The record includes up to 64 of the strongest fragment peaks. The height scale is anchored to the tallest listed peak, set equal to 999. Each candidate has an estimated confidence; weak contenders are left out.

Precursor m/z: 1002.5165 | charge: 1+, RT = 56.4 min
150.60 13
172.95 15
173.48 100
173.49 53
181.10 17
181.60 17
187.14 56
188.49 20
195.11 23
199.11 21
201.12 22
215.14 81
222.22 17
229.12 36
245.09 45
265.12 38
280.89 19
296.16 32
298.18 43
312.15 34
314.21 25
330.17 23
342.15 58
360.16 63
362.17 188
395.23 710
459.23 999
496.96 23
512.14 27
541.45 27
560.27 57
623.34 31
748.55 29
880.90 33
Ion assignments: 265.12 y2 | 362.17 y3 | 459.23 y4 | 560.27 y5 | 215.14 b2 | 314.21 b3 | 201.12 y2-CH4SO | 298.18 y3-CH4SO | 395.23 y4-CH4SO | 623.34 b6-H2O | 187.14 a2 | 181.10 int(TP-H2O) | 195.11 int(PP) | 199.11 int(TP) | 229.12 int(VE) | 245.09 int(PM[Oxidation]) | 296.16 int(TPP) | 312.15 int(VET-H2O) | 330.17 int(VET) | 342.15 int(PPM[Oxidation])
Best hit: TIVETPPM[Oxidation]V
Confidence: 0.99
Elemental formula: C44H75N9O15S | Backbone bonds with an ion: 6 of 8 | Protein: Large ribosomal subunit protein uL3 (RPL3, P39023) | Protein positions: 77-85 | Taxon: Homo sapiens | Order not shown by the fragments: T1-I2, M8-V9

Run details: The sample was prepared from Homo sapiens. Sample details: run type: fraction series; strain: SK-N-MC expressing HLA-A*02:01; material: cells; health: Ewing sarcoma; treatment: untreated; extract: HLA class I peptides (bb7.2 immunoprecipitation); fraction: 9. Proteolytic digestion was not part of the sample preparation. Data acquired on Orbitrap Fusion.